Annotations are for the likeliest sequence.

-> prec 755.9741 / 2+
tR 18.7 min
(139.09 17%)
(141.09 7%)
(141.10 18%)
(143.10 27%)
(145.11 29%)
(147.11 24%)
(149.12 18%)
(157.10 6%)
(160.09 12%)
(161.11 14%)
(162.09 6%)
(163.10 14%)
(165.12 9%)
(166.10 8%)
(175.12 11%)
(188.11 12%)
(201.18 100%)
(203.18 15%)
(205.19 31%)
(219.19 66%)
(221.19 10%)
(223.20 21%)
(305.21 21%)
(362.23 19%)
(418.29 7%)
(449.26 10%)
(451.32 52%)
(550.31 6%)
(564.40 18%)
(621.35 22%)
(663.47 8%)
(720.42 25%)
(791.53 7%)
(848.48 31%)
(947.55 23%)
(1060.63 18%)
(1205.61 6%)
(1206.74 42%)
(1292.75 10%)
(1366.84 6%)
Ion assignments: 451.32 y1 +K(+304.21) | 564.40 y2 +L | 663.47 y3 +V | 791.53 y4 +Q | 362.23 b1 +(+304.21)-G | 449.26 b2 +S | 550.31 b3 +T | 621.35 b4 +A | 720.42 b5 +V | 848.48 b6 +Q | 947.55 b7 +V | 1060.63 b8 +L | 305.21 cleaved tag
Top candidate: (+304.21)-GSTAVQVLK(+304.21) - secure
Molecular formula: C53[13C]14H119N17[15N]2O19 | Calculated monoisotopic mass: 1509.9340 Da | Intensity explained: 32% | Cleavages seen: 8 of 8 | Residues whose order the peaks leave open: none

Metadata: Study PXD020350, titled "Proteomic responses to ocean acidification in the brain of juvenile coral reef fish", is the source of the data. The sample was prepared from Acanthochromis polyacanthus. Sample details: material: whole brain; time: juvenile, 5 weeks old; extract: protein, tryptic peptides, SCX fractionated; mixed channels: control and elevated CO2 (short-term, long-term, inter-generational) for sensitive and tolerant parental phenotypes. Digestion enzyme: trypsin. The peptides were measured on Q Exactive HF.